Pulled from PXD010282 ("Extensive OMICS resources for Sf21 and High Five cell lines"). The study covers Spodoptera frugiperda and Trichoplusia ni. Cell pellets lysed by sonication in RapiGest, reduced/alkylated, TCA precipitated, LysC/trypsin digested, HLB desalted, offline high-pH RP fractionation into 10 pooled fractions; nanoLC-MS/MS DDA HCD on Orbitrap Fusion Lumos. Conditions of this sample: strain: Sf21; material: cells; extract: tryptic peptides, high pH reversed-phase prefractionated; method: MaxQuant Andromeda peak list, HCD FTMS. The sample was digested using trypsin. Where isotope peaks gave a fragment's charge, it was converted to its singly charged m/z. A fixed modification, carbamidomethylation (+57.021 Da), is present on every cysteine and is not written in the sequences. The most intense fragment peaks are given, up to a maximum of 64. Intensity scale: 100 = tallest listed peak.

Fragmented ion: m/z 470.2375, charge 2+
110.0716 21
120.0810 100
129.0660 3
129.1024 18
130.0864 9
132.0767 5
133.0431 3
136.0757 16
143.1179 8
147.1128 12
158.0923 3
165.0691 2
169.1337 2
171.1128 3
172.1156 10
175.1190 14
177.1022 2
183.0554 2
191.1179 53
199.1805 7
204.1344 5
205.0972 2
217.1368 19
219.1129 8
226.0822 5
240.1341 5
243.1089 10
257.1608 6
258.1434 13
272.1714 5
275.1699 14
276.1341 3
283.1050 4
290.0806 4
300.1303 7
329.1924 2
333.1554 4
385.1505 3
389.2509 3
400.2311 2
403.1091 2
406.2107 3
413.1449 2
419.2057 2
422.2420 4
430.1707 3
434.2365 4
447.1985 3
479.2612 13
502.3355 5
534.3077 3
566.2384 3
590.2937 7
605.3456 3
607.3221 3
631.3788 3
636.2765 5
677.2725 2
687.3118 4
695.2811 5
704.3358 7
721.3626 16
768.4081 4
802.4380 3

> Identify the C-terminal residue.
K = lysine.

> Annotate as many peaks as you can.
{"y1 +K": 147.11, "y2 +Q": 275.17, "y3 +F": 422.24, "y4 +G": 479.26, "y4²⁺": 240.13, "y5 +Q": 607.32, "y6 +N": 721.36, "b2 +AF": 219.11, "b3 +N": 333.16, "y1-H2O": 129.10, "y1-NH3": 130.09, "y2-H2O": 257.16, "y2-NH3": 258.14, "y5-NH3": 590.29, "y6-NH3": 704.34, "a2": 191.12, "int GF-CO": 177.10, "int GF": 205.10, "int NQ": 243.11, "int FQ": 276.13, "int NQG": 300.13, "int FNQG": 447.20, "immonium F": 120.08}

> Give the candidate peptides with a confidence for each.
AFNQGFQK
Estimated confidence: fairly high
Other candidates: FAGGGAGFQK (very low)
The fragments do not clearly separate these candidates.

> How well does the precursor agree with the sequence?
Taking 470.2378 as the calculated m/z, the error equals -0.6 ppm.

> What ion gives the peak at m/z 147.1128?
m/z 147.1128 is assigned as y1, that is, the last residue (K), charge 1+.